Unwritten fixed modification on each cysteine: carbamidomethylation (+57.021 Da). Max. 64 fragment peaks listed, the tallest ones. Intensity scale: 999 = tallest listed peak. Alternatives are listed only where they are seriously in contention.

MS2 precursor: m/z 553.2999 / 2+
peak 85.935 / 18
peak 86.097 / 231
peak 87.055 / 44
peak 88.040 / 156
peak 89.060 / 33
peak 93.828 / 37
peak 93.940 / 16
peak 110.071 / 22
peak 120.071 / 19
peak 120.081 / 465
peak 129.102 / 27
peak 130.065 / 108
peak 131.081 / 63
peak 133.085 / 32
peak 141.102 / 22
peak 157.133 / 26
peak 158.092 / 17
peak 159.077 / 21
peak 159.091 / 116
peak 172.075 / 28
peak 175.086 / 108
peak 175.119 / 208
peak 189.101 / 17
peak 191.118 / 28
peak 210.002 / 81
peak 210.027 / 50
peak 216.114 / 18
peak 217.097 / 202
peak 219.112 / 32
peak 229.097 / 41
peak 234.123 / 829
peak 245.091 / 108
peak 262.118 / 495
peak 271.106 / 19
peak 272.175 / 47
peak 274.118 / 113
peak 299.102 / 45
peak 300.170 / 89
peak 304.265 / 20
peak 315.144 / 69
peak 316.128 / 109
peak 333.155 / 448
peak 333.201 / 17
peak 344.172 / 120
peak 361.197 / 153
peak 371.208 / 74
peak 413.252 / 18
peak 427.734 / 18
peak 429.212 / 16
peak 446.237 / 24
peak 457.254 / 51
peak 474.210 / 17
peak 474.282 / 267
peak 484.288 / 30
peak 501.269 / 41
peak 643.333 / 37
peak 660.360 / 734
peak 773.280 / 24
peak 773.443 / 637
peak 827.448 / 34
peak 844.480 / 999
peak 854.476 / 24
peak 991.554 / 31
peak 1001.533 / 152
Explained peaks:
175.119  y1 +R
361.197  y2 +W
474.282  y3 +L
660.360  y4 +W
773.443  y5 +L
844.480  y6 +A
991.554  y7 +F
262.118  b2 +NF
333.155  b3 +A
446.237  b4 +L
158.092  y1-17
344.172  y2-17
457.254  y3-17
643.333  y4-17
827.448  y6-17
245.091  b2-17
315.144  b3-18
316.128  b3-17
429.212  b4-17
87.055  a1
234.123  a2
191.118  internal FA-28
219.112  internal FA
272.175  internal LW-28
300.170  internal LW
371.208  internal ALW
413.252  internal LWL
484.288  internal ALWL
86.097  Imm-L/I
120.081  Imm-F
159.091  Imm-W
Best hit: NFALWLWR
Confidence in the match: confident, 99%
Could also be: none
Mods: none
Elemental formula: C56H76N14O10
Bonds covered: 7 of 7
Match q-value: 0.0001
Species: Toxoplasma gondii
Measured neutral mass: 1104.585 Da
Stretches of unproven order: none

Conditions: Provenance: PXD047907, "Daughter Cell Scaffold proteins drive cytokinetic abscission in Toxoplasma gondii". Derived from Toxoplasma gondii GT1. Experimental condition: material: tachyzoites. Digestion was done with trypsin. Spectrometer: Q Exactive.